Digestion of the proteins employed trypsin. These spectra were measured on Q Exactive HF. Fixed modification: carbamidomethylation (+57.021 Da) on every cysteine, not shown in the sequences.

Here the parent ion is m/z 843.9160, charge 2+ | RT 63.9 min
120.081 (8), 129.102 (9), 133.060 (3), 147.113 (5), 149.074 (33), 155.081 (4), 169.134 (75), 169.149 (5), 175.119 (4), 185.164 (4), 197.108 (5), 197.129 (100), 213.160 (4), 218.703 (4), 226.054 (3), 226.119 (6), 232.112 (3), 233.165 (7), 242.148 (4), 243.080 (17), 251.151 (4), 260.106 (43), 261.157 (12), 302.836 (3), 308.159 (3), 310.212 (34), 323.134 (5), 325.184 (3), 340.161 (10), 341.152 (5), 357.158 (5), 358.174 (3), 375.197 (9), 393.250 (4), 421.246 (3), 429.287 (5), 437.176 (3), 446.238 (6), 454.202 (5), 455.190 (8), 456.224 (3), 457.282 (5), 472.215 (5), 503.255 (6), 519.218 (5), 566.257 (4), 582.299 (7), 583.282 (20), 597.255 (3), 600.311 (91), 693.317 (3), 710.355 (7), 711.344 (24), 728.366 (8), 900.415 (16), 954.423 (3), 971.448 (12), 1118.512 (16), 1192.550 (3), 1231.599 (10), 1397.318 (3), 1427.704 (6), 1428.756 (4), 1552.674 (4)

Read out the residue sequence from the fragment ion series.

The 2+ precursor at m/z 843.9160 corresponds to a neutral mass of 1685.817 Da.

y fragments, read from the C-terminus, starting with one water and one proton (19.018):
y1 147.113: +128.095 = K
y2 261.157: +114.044 = N
y3 375.197: +114.040 = N
y4 446.238: +71.041 = A
y5 503.255: +57.017 = G
y6 600.311: +97.056 = P
y7 728.366: +128.055 = Q
y9 900.415: +172.049 = a mass that would fit D + G
y10 971.448: +71.033 = A
y11 1118.512: +147.064 = F
y12 1231.599: +113.087 = L/I
y14 1427.704: +196.105 = a mass that would fit P + V
Remainder from the last y ion to MH+: 259.12 = a mass that would fit K + M

From a start of one proton (1.007), the b ions read from the N-terminal end:
b2 260.106: +259.099 = a mass that would fit C(+57.02) + V, or M + Q
b3 357.158: +97.052 = P
b4 456.224: +99.066 = V

Together the steps give [gap 259.099]PVLFA[gap 172.049]QPGANNK, with each open stretch written as its mass. Each L may be isoleucine.

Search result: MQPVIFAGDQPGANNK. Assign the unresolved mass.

The gap of 259.099 is MQ, calculated 259.099.
The gap of 172.049 is GD, calculated 172.048.
The whole peptide comes to 1685.820 Da, against 1685.817 measured.

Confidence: very high
Ions assigned:
147.113  y(1)
261.157  y(2)
375.197  y(3)
446.238  y(4)
503.255  y(5)
600.311  y(6)
728.366  y(7)
900.415  y(9)
971.448  y(10)
1118.512  y(11)
1231.599  y(12)
1427.704  y(14)
260.106  b(2)
357.158  b(3)
456.224  b(4)
129.102  y(1)-H2O
358.174  y(3)-NH3
583.282  y(6)-NH3
711.344  y(7)-NH3
954.423  y(10)-NH3
243.080  b(2)-NH3
232.112  a(2)
155.081  internal PG
169.134  internal PV-CO
185.164  internal VI-CO
197.129  internal PV
213.160  internal VI
226.119  internal QP
310.212  internal PVI
325.184  internal QPV
340.161  internal PGAN
454.202  internal PGANN
457.282  internal PVIF
120.081  imm F